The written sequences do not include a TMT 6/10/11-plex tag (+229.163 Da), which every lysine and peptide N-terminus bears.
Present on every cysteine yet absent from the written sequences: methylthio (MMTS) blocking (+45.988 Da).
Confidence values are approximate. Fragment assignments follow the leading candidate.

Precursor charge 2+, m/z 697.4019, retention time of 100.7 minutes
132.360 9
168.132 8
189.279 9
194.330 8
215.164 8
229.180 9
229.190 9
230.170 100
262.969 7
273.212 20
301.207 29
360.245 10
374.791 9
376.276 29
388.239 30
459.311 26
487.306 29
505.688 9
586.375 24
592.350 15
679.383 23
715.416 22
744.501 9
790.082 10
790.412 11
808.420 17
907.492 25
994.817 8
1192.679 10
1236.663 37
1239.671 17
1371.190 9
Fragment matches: 230.170 intact tag, 388.239 b2, 487.306 b3, 301.207 b1, 376.276 y1, 459.311 a3, 907.492 y6, 586.375 b4, 679.383 y4, 715.416 b5, 273.212 a1, 808.420 y5, 592.350 y3, 790.412 y5-H2O, 360.245 a2
Leading candidate: ASVVESSEK [very high, 99%]
Elemental formula: C54[13C]8H106N12[15N]2O21
Theoretical neutral mass: 1392.7866 Da
Intensity explained: 69%
Residues the ladder does not order: S7-E8

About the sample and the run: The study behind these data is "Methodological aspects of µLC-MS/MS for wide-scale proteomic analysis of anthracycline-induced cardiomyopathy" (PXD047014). The sample was sourced from Oryctolagus cuniculus. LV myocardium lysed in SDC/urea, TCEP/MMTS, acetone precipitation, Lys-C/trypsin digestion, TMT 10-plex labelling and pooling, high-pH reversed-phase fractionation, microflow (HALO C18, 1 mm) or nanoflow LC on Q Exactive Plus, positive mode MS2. The sample: strain: New Zealand White; material: left ventricular myocardium; tmt channels: daunorubicin-treated and saline control, 3 animals each. The protease here was trypsin. The fragments were produced by HCD.